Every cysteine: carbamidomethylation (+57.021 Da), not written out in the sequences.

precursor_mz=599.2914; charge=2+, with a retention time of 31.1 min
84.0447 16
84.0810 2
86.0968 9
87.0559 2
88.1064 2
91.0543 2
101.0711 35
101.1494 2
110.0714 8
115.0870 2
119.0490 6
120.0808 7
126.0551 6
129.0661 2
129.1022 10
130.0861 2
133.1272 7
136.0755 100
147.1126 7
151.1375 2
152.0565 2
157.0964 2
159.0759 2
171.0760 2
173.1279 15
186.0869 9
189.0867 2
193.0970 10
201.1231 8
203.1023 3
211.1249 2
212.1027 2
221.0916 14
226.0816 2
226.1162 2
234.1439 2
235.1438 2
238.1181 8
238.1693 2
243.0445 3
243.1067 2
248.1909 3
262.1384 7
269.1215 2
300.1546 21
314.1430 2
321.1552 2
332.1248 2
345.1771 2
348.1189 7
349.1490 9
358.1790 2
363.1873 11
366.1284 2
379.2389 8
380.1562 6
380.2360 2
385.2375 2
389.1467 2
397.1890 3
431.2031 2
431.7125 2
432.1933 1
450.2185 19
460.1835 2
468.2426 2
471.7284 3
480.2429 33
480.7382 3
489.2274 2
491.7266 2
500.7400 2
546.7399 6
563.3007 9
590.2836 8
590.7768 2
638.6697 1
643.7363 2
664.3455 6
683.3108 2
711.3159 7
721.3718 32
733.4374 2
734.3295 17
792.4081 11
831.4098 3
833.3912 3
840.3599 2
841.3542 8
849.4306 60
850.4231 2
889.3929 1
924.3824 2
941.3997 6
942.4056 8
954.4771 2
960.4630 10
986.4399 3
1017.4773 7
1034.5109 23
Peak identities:
  84.0447 Imm-Q-NH3
  84.0810 Imm-K-NH3
  86.0968 Imm-L/I
  101.0711 Imm-Q
  129.0661 int GA
  129.1022 y1-H2O
  130.0861 y1-NH3
  136.0755 Imm-Y
  147.1126 y1
  159.0759 int GT
  171.0760 int ST-H2O
  173.1279 int LS-CO
  186.0869 int GQ
  189.0867 int ST
  193.0970 a2
  201.1231 int LS
  221.0916 b2
  243.1067 int GQG
  262.1384 y2
  314.1430 int GQGA
  321.1552 a3
  332.1248 b3-NH3
  345.1771 y3-H2O
  349.1490 b3
  363.1873 y3
  389.1467 b4-NH3
  450.2185 y4
  460.1835 b5-NH3
  480.2429 y10-H2O^2
  480.7382 y10-NH3^2
  563.3007 y5
  590.2836 p-H2O^2
  590.7768 p-NH3^2
  664.3455 y6
  721.3718 y7
  792.4081 y8
  849.4306 y9
  960.4630 y10-NH3
  1017.4773 y11-NH3
  1034.5109 y11
Potential peptides:
1. YGQGAGTLSTDK	99%
Modified residues: none; Formula: C50H80N14O20; Explained intensity: 69%; Source protein: Cysteine and glycine-rich protein 1 (CSRP1, P21291); Location: 73-84; Neutral mass: 1196.568 Da; Order taken from the database: none

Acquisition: Taxon: Homo sapiens. The sample: strain: HCA2-hTert; material: primary fibroblasts; genotype: wild type; treatment: heavy SILAC labeling (13C6 Arg, 13C6 Lys); time: 4 days of labeling; medium: SILAC MEM with 15% dialyzed FBS; setting: confluent quiescent culture; fraction: 3. Fragmentation type: HCD.